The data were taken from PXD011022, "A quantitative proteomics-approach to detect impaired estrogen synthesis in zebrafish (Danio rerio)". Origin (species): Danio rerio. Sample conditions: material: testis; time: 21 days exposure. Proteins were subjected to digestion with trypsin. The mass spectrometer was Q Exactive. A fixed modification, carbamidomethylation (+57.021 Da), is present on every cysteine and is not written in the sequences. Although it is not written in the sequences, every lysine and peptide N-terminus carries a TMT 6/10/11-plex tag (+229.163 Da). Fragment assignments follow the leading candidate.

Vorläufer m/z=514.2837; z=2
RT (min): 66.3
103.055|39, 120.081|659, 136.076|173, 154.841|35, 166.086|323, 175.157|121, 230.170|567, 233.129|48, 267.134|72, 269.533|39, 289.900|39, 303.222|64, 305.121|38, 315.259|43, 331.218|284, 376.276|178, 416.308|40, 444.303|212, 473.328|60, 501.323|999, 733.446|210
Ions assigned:
- y1 +F, 166.086
- y2 +T, 267.134
- b1 +T, 331.218
- b2 +L, 444.303
- b3 +G, 501.323
- a1, 303.222
- a2, 416.308
- a3, 473.328
- imm(F), 120.081
- imm(Y), 136.076
- whole tag, 230.170
Plausible peptides:
* TLGPYTF - 0.95
Modifications: only the fixed ones; Elemental formula: C47[13C]4H75N8[15N]O13; Precursor mass error: -5.9 ppm; Bond coverage: 5 of 6; Organism: Danio rerio; Neutral mass: 1026.553 Da; Order taken from the database: P4-Y5